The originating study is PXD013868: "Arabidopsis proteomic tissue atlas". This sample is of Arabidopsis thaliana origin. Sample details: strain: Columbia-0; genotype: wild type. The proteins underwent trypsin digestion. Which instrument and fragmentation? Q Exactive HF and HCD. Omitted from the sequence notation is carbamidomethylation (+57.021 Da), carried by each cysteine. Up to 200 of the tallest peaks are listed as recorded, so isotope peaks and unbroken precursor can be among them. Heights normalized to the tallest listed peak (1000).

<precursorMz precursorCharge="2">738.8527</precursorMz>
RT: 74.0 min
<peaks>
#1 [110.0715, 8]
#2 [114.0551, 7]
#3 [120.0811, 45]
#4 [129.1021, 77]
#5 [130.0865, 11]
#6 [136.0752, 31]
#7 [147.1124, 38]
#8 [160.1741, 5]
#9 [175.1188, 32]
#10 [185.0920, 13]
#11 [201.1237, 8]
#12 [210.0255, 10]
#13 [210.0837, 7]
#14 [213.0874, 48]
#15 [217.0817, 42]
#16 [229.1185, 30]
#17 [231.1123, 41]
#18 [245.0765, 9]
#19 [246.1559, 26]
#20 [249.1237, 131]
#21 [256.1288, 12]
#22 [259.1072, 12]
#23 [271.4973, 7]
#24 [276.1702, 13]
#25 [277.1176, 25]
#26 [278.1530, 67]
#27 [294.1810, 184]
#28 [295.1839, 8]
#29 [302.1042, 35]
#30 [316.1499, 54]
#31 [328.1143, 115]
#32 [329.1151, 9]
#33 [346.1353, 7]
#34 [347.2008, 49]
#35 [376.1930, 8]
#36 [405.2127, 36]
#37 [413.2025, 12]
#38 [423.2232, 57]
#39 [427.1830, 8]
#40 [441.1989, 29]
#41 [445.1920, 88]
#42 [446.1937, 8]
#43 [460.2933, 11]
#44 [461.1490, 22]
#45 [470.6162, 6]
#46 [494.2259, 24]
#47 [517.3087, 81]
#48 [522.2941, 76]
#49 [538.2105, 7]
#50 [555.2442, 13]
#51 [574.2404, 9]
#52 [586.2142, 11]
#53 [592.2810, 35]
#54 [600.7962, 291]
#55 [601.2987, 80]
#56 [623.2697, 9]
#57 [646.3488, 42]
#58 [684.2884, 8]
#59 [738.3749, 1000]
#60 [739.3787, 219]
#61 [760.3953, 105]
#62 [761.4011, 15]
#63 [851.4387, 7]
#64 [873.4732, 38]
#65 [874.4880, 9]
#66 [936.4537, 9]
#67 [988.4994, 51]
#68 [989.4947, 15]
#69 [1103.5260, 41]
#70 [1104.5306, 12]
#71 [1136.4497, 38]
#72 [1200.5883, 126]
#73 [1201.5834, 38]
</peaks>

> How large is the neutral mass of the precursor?
1475.691 Da, i.e. (m/z − 1.00728) × 2.

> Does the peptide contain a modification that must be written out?
No, none to report.

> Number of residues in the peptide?
The peptide is 13 residues long.

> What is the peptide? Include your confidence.
EFPDDLNEGLTAR
Assignment confidence: 99%
Could also be: -

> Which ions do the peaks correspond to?
immonium F at 120.0811 | y1 at 175.1188 | internal-PD-CO at 185.0920 | internal-DL-CO at 201.1237 | internal-PD at 213.0874 | internal-DL at 229.1185 | y2 at 246.1559 | a2 at 249.1237 | b2-H2O at 259.1072 | b2 at 277.1176 | internal-PDD at 328.1143 | internal-PDD isotope at 329.1151 | y3 at 347.2008 | internal-PDDL at 441.1989 | y4 at 460.2933 | y5 at 517.3087 | internal-PDDLN at 555.2442 | b5-H2O at 586.2142 | y11-NH3++ at 592.2810 | y11++ at 600.7962 | y11++ isotope at 601.2987 | y6 at 646.3488 | y7 at 760.3953 | y7 isotope at 761.4011 | y8 at 873.4732 | y9 at 988.4994 | y9 isotope at 989.4947 | y10 at 1103.5260 | y10 isotope at 1104.5306 | y11 at 1200.5883 | y11 isotope at 1201.5834

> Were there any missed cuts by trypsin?
None present.

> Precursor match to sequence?
Computed m/z 738.8519, giving +1.1 ppm error.

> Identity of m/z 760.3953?
The ion observed at m/z 760.3953 is y7. It represents the last 7 residues (NEGLTAR), charge 1+.

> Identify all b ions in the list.
b2.